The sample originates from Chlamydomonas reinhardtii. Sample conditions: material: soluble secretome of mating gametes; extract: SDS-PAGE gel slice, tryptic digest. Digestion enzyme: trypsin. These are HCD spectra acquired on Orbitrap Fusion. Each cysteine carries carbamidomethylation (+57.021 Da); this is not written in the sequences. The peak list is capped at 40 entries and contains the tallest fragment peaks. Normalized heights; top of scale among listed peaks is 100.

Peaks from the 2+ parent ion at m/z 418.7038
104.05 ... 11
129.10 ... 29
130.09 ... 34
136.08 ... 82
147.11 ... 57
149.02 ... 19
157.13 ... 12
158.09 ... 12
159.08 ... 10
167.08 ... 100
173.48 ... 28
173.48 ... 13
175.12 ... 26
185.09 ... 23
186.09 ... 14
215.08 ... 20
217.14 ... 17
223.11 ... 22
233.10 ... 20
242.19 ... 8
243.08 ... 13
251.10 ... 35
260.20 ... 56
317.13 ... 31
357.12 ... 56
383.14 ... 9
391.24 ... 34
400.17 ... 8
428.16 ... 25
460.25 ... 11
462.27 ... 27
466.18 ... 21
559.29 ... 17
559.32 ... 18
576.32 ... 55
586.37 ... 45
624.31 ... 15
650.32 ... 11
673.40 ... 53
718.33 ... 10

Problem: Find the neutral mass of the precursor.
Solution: 835.393 Da, from (m/z − 1.00728) × 2.

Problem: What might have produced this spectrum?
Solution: EMNAMIK
Match confidence: 99%
Alternatives: none in contention

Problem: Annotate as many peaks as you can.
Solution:
147.11	y1
260.20	y2
391.24	y3
462.27	y4
576.32	y5
129.10	y1-H2O
130.09	y1-NH3
242.19	y2-H2O
559.29	y5-NH3
243.08	b2-H2O
357.12	b3-H2O
428.16	b4-H2O
233.10	a2
317.13	internal-MNA
104.05	imm. M

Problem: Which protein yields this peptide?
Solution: Aminotransferase class I/classII large domain-containing protein (CHLRE_17g734200v5, A8IW39), residues 342 to 348.

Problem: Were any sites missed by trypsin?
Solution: None were missed.

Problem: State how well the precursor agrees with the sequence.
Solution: The calculated m/z comes out at 418.7039, for an error of -0.2 ppm.